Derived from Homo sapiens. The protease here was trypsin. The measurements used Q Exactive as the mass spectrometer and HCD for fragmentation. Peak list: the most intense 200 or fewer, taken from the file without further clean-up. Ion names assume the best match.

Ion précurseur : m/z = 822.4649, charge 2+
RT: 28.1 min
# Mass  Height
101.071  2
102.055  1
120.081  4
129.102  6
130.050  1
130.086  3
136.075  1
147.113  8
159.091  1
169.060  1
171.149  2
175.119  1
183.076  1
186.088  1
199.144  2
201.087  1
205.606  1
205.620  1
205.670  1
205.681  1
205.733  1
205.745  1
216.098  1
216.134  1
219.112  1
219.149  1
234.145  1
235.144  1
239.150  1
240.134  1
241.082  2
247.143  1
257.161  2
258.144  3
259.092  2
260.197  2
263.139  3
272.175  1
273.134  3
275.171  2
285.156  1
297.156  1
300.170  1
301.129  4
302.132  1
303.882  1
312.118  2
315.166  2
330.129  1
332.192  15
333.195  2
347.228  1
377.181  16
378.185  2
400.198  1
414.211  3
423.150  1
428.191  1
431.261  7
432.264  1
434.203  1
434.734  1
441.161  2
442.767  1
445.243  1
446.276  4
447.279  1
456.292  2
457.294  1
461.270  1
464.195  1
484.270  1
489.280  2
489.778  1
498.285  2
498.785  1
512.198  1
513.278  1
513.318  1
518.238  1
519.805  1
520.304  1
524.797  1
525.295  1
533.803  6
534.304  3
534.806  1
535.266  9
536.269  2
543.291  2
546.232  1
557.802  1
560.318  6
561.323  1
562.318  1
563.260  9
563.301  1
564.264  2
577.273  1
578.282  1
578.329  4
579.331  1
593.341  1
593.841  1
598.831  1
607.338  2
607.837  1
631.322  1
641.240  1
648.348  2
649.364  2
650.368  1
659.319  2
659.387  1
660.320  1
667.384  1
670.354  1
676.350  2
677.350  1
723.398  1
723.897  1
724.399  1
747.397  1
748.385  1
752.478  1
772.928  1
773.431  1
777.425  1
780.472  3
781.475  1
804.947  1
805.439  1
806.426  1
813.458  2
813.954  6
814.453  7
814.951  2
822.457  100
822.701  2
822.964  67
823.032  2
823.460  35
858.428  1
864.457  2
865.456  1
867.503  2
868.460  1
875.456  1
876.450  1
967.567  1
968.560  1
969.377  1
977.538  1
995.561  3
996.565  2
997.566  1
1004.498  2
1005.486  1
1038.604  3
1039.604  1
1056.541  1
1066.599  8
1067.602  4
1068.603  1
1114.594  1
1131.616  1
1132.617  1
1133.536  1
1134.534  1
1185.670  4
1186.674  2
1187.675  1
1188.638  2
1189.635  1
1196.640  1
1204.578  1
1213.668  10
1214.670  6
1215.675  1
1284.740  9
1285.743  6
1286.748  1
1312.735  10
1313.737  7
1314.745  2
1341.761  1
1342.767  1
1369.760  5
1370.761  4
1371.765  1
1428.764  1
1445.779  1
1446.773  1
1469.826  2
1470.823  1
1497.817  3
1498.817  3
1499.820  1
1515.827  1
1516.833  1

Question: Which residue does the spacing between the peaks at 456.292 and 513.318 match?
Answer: Subtraction gives 57.026, which matches the residue mass of glycine (G) (57.021).

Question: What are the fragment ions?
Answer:
y1 147.113
y2 275.171
y3 332.192
y4 431.261
y5 578.329
y6 649.364
y7 777.425
y8 864.457
y9 977.538
y11 1131.616
y12 1188.638
y14 1445.779
y14^2 723.398
y15^2 772.928
b2 199.144
b4 456.292
b5 513.318
b7 667.384
b8 780.472
b9 867.503
b10 995.561
b10^2 498.285
b11 1066.599
b11^2 533.803
b12 1213.668
b12^2 607.338
b13 1312.735
b14 1369.760
b15 1497.817
y1-18 129.102
y1-17 130.086
y2-18 257.161
y2-17 258.144
y3-17 315.166
y11-17 1114.594
y11-17^2 557.802
y14-17 1428.764
b6-17 593.341
b11-18^2 524.797
b12-17 1196.640
a2 171.149
a8 752.478
a10 967.567
a11 1038.604
a12 1185.670
a13 1284.740
a14 1341.761
a15 1469.826
prec-18^2 813.458
prec-17^2 813.954
internal GQ 186.088
internal SQ 216.098
internal AF 219.112
internal FV-28 219.149
internal FV 247.143
internal VGQ 285.156
internal SQAF 434.203
imm(Q) 101.071
imm(F) 120.081
y3 isotope 333.195
y4 isotope 432.264
b4 isotope 457.294
b10^2 isotope 498.785
b11-18^2 isotope 525.295
b11^2 isotope 534.304
b11^2 2nd isotope 534.806
y5 isotope 579.331
b12^2 isotope 607.837
y6 isotope 650.368
y14^2 isotope 723.897
y14^2 2nd isotope 724.399
y15^2 isotope 773.431
b8 isotope 781.475
prec-17^2 isotope 814.453
prec-17^2 2nd isotope 814.951
y8 isotope 865.456
b10 isotope 996.565
b10 2nd isotope 997.566
a11 isotope 1039.604
b11 isotope 1067.602
b11 2nd isotope 1068.603
y11 isotope 1132.617
a12 isotope 1186.674
a12 2nd isotope 1187.675
y12 isotope 1189.635
b12 isotope 1214.670
b12 2nd isotope 1215.675
a13 isotope 1285.743
a13 2nd isotope 1286.748
b13 isotope 1313.737
b13 2nd isotope 1314.745
a14 isotope 1342.767
b14 isotope 1370.761
b14 2nd isotope 1371.765
y14 isotope 1446.773
a15 isotope 1470.823
b15 isotope 1498.817
b15 2nd isotope 1499.820

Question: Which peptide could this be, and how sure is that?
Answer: VVTRGPGLSQAFVGQK (firm)

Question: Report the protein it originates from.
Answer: Filamin-C (FLNC, Q14315), residues 2638 to 2653.

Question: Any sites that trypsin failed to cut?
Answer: 1 left uncut: after R4.

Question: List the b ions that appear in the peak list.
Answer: b2, b4, b5, b7, b8, b9, b10, b11, b12, b13, b14 and b15.

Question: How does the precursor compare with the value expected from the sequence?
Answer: m/z (calc) = 822.4650; error = -0.1 ppm.